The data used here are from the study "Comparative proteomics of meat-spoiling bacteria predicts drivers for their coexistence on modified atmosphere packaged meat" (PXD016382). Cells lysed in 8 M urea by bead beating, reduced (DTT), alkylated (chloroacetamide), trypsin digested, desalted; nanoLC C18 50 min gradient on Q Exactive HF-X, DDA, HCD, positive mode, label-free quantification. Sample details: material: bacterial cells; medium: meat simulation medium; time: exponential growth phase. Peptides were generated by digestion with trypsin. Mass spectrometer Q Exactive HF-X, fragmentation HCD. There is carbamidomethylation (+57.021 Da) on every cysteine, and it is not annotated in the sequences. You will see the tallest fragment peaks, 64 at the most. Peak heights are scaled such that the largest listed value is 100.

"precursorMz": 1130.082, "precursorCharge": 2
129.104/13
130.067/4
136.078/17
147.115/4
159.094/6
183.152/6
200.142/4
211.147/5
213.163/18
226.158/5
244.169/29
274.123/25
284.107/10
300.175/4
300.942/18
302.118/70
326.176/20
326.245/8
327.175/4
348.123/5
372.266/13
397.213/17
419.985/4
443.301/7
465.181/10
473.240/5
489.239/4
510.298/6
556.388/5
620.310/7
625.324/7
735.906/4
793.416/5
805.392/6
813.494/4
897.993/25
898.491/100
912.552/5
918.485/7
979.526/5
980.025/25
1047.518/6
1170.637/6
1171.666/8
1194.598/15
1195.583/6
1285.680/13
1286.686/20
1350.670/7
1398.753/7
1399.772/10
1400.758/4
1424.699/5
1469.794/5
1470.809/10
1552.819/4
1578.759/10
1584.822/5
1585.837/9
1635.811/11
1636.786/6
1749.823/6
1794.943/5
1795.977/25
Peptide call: DWYPLDAIDEEVQELAKPK
Probability: 99%
Modified residues: none
Theoretical neutral mass: 2258.1107 Da
Matched intensity: 49%
Cleavages seen: 14 of 18
Neutral mass: 2258.149 Da
Order not shown by the fragments: D1-W2, P4-L5, Q13-E14
Annotated peaks:
y1-18	129.104
imm Y	136.078
y1	147.115
imm W	159.094
y2-18	226.158
y2	244.169
a2	274.123
b2-18	284.107
b2	302.118
internal PLD	326.176
y3	372.266
internal PLDA	397.213
y4	443.301
b3	465.181
internal YPLD	489.239
internal PLDAI	510.298
y5	556.388
internal PLDAID	625.324
y7	813.494
y16(2+)	897.993
y8	912.552
y17(2+)	979.526
y10	1170.637
y11	1285.680
y11 isotope	1286.686
y12	1398.753
y13	1469.794
y14	1584.822
y16	1794.943